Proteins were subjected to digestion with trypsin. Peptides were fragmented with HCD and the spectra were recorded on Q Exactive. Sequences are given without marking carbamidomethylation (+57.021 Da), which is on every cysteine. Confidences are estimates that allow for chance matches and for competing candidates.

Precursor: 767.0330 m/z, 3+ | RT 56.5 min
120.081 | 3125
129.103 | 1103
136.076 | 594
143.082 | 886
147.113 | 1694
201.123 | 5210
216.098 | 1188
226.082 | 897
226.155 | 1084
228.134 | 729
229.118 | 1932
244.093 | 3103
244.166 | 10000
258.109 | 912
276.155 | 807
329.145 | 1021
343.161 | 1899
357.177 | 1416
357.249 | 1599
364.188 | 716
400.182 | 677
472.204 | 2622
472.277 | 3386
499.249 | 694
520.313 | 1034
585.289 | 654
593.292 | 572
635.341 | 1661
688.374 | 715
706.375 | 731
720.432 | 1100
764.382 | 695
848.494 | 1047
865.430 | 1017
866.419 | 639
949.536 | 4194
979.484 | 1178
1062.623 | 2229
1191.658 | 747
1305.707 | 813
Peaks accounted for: {"imm F": 120.081, "y1-H2O": 129.103, "imm Y": 136.076, "b2": 143.082, "y1": 147.113, "internal-AAD": 258.109, "y2": 276.155, "b4": 329.145, "internal-ADAV": 357.177, "b5": 400.182, "y4": 472.277, "b6": 499.249, "y5": 635.341, "y6": 764.382, "y7": 865.430, "y8": 979.484}
Putative peptide: AAADAVQIFGGN(+0.98)GFNTEYPVEK
Confidence: 85%
Chemical formula: C103H151N25O35
Calculated monoisotopic mass: 2298.0804 Da
Intensity explained: 31%
Backbone bonds with an ion: 11 of 21
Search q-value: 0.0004
Observed mass: 2298.077 Da
Order taken from the database: A3-D4, Q7-F14, P19-V20